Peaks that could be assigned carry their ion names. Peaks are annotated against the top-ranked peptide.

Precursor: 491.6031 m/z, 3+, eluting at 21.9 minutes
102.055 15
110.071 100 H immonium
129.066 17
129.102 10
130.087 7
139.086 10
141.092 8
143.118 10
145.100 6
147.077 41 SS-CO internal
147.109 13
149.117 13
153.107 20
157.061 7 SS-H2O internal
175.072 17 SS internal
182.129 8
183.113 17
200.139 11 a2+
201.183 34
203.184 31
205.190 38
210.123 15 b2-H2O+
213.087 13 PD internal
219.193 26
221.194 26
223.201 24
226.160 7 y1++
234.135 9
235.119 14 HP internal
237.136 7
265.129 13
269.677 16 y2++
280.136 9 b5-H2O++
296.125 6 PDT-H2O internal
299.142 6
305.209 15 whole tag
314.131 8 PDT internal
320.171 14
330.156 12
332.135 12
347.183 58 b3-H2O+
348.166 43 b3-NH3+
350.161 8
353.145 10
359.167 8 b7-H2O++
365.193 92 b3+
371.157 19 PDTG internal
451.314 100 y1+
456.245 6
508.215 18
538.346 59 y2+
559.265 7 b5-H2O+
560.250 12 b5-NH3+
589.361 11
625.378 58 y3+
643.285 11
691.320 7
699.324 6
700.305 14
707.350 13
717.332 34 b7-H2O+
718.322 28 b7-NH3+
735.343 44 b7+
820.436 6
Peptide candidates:
  QVHPDTGISSK(itraq8) 98%
PTMs: an iTRAQ 8-plex tag on K11; Calculated monoisotopic mass: 1471.7938 Da; Intensity explained: 62%; Order not fixed by the main ion series: Q1-H3, P4-G7

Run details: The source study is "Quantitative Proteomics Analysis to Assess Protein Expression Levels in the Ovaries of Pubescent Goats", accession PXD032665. The sample was taken from Capra hircus. Sample details: strain: Anhui white goat; material: ovary; itraq mix: prepubertal and pubertal ovaries. The protease used was trypsin. Instrument = Q Exactive HF.